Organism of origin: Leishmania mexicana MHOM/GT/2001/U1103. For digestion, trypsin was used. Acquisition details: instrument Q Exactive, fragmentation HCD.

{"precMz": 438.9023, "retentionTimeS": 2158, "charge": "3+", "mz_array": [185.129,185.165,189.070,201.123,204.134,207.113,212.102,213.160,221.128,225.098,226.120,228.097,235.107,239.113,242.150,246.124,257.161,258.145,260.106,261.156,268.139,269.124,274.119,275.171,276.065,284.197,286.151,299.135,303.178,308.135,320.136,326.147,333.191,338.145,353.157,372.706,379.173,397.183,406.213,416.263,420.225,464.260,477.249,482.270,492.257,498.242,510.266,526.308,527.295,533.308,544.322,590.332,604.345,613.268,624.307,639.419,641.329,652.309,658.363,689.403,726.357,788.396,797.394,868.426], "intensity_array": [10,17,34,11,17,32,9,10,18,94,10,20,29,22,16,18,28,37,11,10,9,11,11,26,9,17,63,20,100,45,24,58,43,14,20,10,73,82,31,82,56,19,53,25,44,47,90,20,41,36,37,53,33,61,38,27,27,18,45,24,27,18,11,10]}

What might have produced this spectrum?
  SHTALFNQLQR [near certain]

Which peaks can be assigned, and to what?
185.129 AL internal; 225.098 b2; 239.113 HT internal; 242.150 QL internal; 286.151 y2-NH3; 303.178 y2; 308.135 b3-H2O; 326.147 b3; 379.173 b4-H2O; 397.183 b4; 416.263 y3; 482.270 a5; 492.257 b5-H2O; 510.266 b5; 526.308 y4-H2O; 527.295 y4-NH3; 544.322 y4; 658.363 y5
Likely also present: GMVLAMQK, 2+, precursor 439.24. Ions: 189.070 b2; 275.171 y2; 406.213 y3; 477.249 y4; 590.332 y5; 689.403 y6